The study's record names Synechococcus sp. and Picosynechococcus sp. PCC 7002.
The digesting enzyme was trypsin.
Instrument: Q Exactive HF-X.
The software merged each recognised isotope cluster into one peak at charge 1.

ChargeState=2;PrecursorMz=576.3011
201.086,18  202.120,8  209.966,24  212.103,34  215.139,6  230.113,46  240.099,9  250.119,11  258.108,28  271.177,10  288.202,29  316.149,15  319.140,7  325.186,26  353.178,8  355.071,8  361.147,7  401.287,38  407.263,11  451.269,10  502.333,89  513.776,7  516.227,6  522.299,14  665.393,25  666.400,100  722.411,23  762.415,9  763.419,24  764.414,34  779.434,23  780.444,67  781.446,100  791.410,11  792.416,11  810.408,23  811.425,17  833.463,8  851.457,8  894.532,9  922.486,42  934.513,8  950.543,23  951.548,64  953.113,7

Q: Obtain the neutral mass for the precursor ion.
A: 1150.588 Da. Working: subtract the proton mass 1.00728 from the m/z, then multiply by 2.

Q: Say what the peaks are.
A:
| m/z | ion |
|---|---|
| 407.26 | y3 +FLK |
| 522.30 | y4 +D |
| 722.41 | y6 +SL |
| 851.46 | y7 +E |
| 922.49 | y8 +A |
| 230.11 | b2 +TQ |
| 212.10 | b2-H2O |
| 202.12 | a2 |

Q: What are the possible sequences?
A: TQAESLDFLK [confident, 99%]

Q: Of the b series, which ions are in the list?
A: b2.